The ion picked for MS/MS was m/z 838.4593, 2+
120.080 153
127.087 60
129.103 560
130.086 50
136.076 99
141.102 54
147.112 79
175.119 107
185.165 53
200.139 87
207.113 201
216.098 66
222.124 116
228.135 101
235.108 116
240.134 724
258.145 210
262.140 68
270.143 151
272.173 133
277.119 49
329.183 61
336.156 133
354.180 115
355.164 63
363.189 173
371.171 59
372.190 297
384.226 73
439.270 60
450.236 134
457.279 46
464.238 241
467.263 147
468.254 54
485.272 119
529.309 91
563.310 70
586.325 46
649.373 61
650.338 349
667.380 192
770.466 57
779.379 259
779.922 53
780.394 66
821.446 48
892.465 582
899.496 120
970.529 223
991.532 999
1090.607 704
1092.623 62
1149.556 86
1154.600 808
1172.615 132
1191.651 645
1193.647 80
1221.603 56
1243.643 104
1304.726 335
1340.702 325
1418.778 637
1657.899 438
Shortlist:
1. EKNLTVVLESVTTDK	99%
Mods: none | Monoisotopic mass: 1674.9040 Da | Share of listed intensity explained: 63%
Peak identities:
mz,ion
147.112,y1
262.140,y2
363.189,y3
464.238,y4
563.310,y5
650.338,y6
779.379,y7
892.465,y8
991.532,y9
1090.607,y10
1191.651,y11
1304.726,y12
1418.778,y13
258.145,b2
372.190,b3
485.272,b4
586.325,b5
129.103,y1-H2O
130.086,y1-NH3
240.134,b2-H2O
354.180,b3-H2O
355.164,b3-NH3
467.263,b4-H2O
468.254,b4-NH3
667.380,b6-H2O
457.279,a4
200.139,internal NL-CO
228.135,internal NL
329.183,internal NLT

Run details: The sample under study is from Enterobacter cloacae. The study tests whether the membrane-permeabilizing enhancer NV716 lets oxadiazolone (OX) and cyclipostin/cyclophostin (CyC) inhibitors act on Enterobacter cloacae. It identifies their protein targets by click-chemistry activity-based protein profiling. Cultures were treated with alkyne probes iBPyneOX or CyC32yne plus NV716, or DMSO plus NV716 as the control. Biotin-clicked proteins were enriched on streptavidin and compared by label-free quantification. Sample details: strain: ATCC 23355; material: cell lysate; extract: streptavidin enrichment of click-labelled proteins. Proteins were digested with trypsin. Spectra were acquired on Q Exactive Plus. Fragment m/z values are singly charged equivalents where a charge could be assigned, and as recorded otherwise.